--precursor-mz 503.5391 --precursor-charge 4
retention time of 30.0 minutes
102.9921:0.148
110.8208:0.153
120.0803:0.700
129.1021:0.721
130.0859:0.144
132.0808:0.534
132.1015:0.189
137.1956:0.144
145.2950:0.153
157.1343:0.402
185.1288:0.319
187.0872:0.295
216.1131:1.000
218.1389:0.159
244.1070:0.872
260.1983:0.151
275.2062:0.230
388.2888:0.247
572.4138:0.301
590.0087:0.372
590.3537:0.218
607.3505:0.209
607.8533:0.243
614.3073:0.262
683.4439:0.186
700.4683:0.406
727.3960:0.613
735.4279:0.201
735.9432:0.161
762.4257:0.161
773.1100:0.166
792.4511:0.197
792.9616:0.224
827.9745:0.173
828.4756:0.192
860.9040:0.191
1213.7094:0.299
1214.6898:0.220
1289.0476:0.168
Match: GWLANGAKPTDTVQALLKK (99%)
Mods: none; Monoisotopic mass: 2010.1262 Da; Precursor error: +0.5 ppm; Matched intensity: 57%; Source protein: Small ribosomal subunit protein bS16 (rpsP, A0A4P9CFH9); Species: Eubacterium maltosivorans; Observed mass: 2010.127 Da
Interpreted peaks: 129.1021 = y(1)-H2O+, 130.0859 = y(1)-NH3+, 157.1343 = int LA-CO, 185.1288 = int LA, 216.1131 = a(2)+, 244.1070 = b(2)+, 275.2062 = y(2)+, 388.2888 = y(3)+, 572.4138 = y(5)+, 590.0087 = y(17)+++, 607.3505 = y(11)++, 607.8533 = y(11)++ 13C, 683.4439 = y(6)-NH3+, 700.4683 = y(6)+, 735.4279 = y(14)++, 792.4511 = y(15)++, 827.9745 = y(16)++, 828.4756 = y(16)++ 13C, 1213.7094 = y(11)+

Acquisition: The origin of the sample is Eubacterium maltosivorans. Sample conditions: material: cells; medium: basal medium with 2.5 g/L peptone and 2.5 g/L yeast extract; time: late exponential phase. The sample was digested using trypsin. Recorded with HCD fragmentation (instrument: Orbitrap Exploris 480).